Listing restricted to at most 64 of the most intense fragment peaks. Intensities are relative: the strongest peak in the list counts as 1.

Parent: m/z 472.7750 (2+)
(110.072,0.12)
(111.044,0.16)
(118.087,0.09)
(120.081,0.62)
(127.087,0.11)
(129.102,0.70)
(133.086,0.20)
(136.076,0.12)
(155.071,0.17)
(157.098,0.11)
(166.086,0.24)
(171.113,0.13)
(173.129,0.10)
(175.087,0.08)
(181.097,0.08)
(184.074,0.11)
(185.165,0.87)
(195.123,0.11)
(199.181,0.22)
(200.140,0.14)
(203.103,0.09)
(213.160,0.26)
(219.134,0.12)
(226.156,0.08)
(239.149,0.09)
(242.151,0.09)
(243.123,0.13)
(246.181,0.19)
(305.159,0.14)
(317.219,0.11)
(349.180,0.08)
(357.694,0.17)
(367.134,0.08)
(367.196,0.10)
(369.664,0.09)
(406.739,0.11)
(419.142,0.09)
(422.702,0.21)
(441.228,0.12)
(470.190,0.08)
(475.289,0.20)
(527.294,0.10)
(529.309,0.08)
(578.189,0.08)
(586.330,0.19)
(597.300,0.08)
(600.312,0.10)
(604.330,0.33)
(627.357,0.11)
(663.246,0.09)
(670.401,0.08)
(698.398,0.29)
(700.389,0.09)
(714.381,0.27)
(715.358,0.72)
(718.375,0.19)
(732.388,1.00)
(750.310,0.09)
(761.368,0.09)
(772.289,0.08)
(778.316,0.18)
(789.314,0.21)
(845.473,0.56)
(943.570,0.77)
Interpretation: VLQEGTAKV (confidence 99%)
Elemental formula: C41H73N11O14
Calculated mass: 943.5338 Da
Cleavages seen: 7 of 8
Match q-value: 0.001
Protein: Polyunsaturated fatty acid lipoxygenase ALOX15B (ALOX15B, O15296)
Residues: 117-125
Neutral mass: 943.535 Da
Marked peaks:
732.39 → y(7)
185.17 → a(2)
715.36 → y(7)-NH3
845.47 → y(8)
604.33 → y(6)
714.38 → y(7)-H2O
213.16 → b(2)
475.29 → y(5)
246.18 → y(2)
357.69 → y(7)-H2O^2
317.22 → y(3)
118.09 → y(1)

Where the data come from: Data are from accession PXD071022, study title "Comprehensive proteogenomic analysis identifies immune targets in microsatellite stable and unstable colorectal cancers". Derived from Homo sapiens. Sample details: material: primary tumor tissue (colon); clinical group: colorectal adenocarcinoma; extract: HLA class I peptides (W6/32 immunoprecipitation). No protease step here; the peptides were measured undigested. MS instrument: Orbitrap Ascend.